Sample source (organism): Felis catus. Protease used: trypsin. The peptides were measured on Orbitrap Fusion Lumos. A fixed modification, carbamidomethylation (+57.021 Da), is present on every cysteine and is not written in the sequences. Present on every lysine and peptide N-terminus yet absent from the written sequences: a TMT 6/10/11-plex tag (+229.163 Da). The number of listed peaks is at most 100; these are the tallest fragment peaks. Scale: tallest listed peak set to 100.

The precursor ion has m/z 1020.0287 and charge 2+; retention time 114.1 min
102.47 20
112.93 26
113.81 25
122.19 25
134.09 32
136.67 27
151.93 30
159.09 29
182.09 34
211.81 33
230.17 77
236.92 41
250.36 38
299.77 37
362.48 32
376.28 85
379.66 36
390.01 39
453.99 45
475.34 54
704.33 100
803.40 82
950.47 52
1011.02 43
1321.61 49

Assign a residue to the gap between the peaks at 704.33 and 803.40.
Peak-to-peak difference 99.07; matches valine (V), residue mass 99.07.

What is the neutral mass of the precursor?
Using (m/z − 1.00728) × 2, the mass is 2038.043 Da.

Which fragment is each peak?
  159.09 immonium W
  230.17 intact tag
  376.28 y1
  475.34 y2
  704.33 b4
  803.40 b5
  950.47 b6
  1011.02 precursor-H2O^2+
  1321.61 b9

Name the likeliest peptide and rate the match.
* SEEEVFAWNNEVK (prob. 0.99)

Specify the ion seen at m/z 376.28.
The signal at m/z 376.28 corresponds to y1, namely the last residue (K), charge 1+.

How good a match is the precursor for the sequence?
Calculation gives m/z 1020.0279, hence an error of +0.8 ppm.

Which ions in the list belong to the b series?
b4, b5, b6 and b9.